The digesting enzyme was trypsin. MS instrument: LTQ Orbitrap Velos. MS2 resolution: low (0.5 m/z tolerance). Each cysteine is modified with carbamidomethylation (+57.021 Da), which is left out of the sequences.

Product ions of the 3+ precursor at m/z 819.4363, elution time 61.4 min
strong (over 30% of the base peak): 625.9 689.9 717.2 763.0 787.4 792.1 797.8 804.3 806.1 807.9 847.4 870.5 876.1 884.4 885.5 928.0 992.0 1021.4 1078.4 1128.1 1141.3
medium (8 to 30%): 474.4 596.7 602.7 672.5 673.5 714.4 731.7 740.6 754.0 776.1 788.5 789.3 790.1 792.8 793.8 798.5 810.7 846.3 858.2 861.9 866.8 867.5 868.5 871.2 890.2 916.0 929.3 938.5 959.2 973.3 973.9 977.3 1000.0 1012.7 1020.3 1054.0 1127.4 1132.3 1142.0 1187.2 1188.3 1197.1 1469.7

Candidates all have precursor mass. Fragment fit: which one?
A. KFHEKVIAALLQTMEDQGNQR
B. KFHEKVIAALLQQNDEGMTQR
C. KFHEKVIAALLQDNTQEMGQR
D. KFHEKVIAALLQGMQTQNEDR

A - KFHEKVIAALLQTMEDQGNQR. b and y ions that find a matching peak: 16 for A, 9 for B, 7 for C and 8 for D.

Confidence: highly likely
Marked peaks: y4 474.4, b11++ 625.9, b12++ 689.9, y6 or y12++ 717.2, b13++ 740.6, b14++ 806.1, y7 846.3, b15++ 870.5, b16++ 928.0, y8 977.3, b17++ 992.0, y9 1078.4, b20++ 1142.0